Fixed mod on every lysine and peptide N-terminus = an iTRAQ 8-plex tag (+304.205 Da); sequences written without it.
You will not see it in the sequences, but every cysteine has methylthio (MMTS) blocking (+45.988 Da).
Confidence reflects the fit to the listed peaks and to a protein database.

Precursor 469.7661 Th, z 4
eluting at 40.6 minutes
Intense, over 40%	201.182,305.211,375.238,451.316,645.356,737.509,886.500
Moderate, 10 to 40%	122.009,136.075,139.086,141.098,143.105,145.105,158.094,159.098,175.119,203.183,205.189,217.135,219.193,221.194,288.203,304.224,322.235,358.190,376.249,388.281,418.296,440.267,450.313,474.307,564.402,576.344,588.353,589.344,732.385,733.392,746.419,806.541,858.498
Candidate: KCPFTGNVSIR [99%]
Precursor mass error: +1.7 ppm; Cleavages seen: 9 of 10; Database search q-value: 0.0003; Protein's organism: Homo sapiens; Measured neutral mass: 1875.035 Da; Order not fixed by the main ion series: P3-F4
Ions assigned:
| m/z | ion |
|---|---|
| 158.094 | y1-NH3 |
| 175.119 | y1 |
| 288.203 | y2 |
| 305.211 | whole tag |
| 375.238 | y3 |
| 474.307 | y4 |
| 588.353 | y5 |
| 645.356 | y6 |
| 737.509 | b1 |
| 746.419 | y7 |
| 858.498 | a2 |
| 886.500 | b2 |

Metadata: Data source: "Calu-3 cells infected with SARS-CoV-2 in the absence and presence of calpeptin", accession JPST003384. Sample species: Homo sapiens. Sample details: strain: Calu-3; material: cells. Digestion protease: trypsin. Acquired on TripleTOF 5600.